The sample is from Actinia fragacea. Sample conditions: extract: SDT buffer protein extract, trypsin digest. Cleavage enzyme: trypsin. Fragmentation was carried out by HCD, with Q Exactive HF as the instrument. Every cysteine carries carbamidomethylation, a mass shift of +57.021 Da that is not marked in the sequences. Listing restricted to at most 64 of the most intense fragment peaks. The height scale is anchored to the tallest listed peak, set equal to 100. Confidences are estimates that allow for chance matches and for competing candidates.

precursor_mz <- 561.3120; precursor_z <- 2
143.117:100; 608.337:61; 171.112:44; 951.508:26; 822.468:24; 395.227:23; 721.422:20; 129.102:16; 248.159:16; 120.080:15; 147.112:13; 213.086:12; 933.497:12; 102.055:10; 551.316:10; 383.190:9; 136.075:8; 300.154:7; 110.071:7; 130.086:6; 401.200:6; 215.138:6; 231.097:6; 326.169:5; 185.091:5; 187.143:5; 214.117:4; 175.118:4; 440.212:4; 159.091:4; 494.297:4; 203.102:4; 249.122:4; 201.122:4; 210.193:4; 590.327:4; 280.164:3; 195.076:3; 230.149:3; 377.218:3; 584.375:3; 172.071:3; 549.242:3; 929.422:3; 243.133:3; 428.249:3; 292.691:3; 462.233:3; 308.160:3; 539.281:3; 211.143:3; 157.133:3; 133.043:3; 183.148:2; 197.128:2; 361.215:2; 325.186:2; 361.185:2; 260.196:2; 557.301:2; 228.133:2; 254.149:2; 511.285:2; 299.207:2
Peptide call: GIETLGGVFTK
Match probability: 99%
Competing matches: none
Monoisotopic mass: 1120.6128 Da
Precursor mass error: -3.0 ppm
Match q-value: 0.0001
Neutral mass: 1120.609 Da
Residues the ladder does not order: G1-I2
Fragment annotation:
a2 143.117
y6 608.337
b2 171.112
y9 951.508
y8 822.468
y3 395.227
y7 721.422
y1-H2O 129.102
y2 248.159
immonium F 120.080
y1 147.112
ET-H2O internal 213.086
y9-H2O 933.497
immonium E 102.055
y5 551.316
b4-H2O 383.190
b3 300.154
y1-NH3 130.086
b4 401.200
TL internal 215.138
ET internal 231.097
TL-CO internal 187.143
GGV internal 214.117
y4 494.297
ET-CO internal 203.102
FT internal 249.122
y6-H2O 590.327
y2-H2O 230.149
y3-H2O 377.218
IE internal 243.133
TL-H2O internal 197.128
y7++ 361.215
GGVF internal 361.185
LGG internal 228.133